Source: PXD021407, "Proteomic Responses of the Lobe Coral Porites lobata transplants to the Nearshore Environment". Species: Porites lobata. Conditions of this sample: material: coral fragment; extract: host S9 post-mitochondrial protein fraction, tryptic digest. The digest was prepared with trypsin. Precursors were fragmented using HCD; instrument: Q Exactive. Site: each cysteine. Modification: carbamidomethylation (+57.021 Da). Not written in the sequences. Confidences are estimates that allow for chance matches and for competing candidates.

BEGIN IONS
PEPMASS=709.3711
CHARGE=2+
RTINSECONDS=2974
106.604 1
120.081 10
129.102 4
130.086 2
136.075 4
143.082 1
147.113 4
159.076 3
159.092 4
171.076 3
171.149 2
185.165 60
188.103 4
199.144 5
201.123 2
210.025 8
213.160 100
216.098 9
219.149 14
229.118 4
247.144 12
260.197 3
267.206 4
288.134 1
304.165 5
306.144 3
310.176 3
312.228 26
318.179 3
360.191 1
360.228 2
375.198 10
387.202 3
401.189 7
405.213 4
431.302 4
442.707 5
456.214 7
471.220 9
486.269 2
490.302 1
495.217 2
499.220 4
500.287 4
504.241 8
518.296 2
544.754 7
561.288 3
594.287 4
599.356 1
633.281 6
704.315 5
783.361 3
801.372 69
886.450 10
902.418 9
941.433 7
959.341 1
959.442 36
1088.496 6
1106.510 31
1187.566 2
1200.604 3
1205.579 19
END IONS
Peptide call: IVVFGTPAEEGGGGK
P(correct): 99%
Mods: none
Molecular formula: C63H100N16O21
Monoisotopic mass: 1416.7249 Da
Intensity explained: 84%
Bond coverage: 11 of 14
Neutral mass: 1416.728 Da
Residues the ladder does not order: I1-V2
Fragment annotation: 120.08 (immonium F); 129.10 (y1-H2O); 130.09 (y1-NH3); 147.11 (y1); 159.08 (int GT); 171.15 (int VV-CO); 185.17 (a2); 199.14 (int VV); 213.16 (b2); 219.15 (int VF-CO); 247.14 (int VF); 288.13 (int FGT-H2O); 304.17 (int VFG); 306.14 (int FGT); 312.23 (b3); 318.18 (y4); 375.20 (y5); 401.19 (y9(2+)); 405.21 (int VFGT); 442.71 (y10-H2O(2+)); 471.22 (y11-H2O(2+)); 504.24 (y6); 544.75 (y12-H2O(2+)); 594.29 (y13-H2O(2+)); 599.36 (b6-H2O); 633.28 (y7); 704.32 (y8); 783.36 (y9-H2O); 801.37 (y9); 902.42 (y10); 941.43 (y11-H2O); 959.44 (y11); 1088.50 (y12-H2O); 1106.51 (y12); 1187.57 (y13-H2O); 1205.58 (y13)